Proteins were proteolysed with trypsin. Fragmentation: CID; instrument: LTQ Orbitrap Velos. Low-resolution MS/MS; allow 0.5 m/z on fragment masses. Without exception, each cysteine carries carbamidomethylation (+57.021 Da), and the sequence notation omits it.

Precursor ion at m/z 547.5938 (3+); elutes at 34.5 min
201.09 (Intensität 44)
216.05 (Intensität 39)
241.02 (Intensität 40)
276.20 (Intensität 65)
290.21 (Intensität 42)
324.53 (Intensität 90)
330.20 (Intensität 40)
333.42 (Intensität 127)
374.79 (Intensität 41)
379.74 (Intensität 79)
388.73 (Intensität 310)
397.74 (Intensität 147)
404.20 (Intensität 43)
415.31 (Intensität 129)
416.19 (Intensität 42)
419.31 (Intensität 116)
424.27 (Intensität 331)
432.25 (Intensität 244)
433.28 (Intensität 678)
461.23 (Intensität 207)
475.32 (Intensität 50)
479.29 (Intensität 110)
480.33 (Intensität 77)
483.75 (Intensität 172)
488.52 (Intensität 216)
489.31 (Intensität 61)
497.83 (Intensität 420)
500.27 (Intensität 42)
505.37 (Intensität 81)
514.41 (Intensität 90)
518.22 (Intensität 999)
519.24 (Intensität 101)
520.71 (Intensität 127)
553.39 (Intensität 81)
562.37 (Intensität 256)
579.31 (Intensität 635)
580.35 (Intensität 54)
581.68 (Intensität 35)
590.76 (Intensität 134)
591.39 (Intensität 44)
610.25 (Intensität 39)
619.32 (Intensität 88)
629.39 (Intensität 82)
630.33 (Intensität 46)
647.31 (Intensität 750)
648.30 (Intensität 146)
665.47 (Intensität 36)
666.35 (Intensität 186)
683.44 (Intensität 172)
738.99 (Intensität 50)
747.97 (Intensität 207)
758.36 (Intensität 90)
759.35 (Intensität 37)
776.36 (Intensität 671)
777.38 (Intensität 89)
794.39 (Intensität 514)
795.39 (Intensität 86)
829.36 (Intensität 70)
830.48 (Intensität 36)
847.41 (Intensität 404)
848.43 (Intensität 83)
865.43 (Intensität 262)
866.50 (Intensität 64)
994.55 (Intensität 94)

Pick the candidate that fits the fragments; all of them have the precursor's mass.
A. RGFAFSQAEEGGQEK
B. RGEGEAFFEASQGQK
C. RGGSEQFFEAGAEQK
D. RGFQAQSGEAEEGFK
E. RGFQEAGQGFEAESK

A

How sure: 0.99
Marked peaks: 276.20 y2, 290.21 b5^2, 379.74 y7-H2O^2, 388.73 y7^2, 397.74 b7^2, 404.20 y3, 415.31 y8-H2O^2 or b4-NH3, 424.27 y8^2, 432.25 b4, 433.28 b8^2, 461.23 y4, 479.29 y9-H2O^2, 488.52 y9^2, 497.83 b9^2, 500.27 y5-H2O, 518.22 y5, 519.24 y5 isotope, 553.39 b10-H2O^2, 562.37 b10^2 or b5-NH3, 579.31 b5, 580.35 b5 isotope, 590.76 b11^2, 610.25 b12-H2O^2, 619.32 b12^2, 629.39 y6-H2O, 647.31 y6, 666.35 b6, 683.44 b13^2, 738.99 b14-H2O^2, 747.97 b14^2, 758.36 y7-H2O, 776.36 y7, 777.38 y7 isotope, 794.39 b7, 795.39 b7 isotope, 829.36 y8-H2O, 830.48 y8-H2O isotope, 847.41 y8, 848.43 y8 isotope, 865.43 b8, 866.50 b8 isotope, 994.55 b9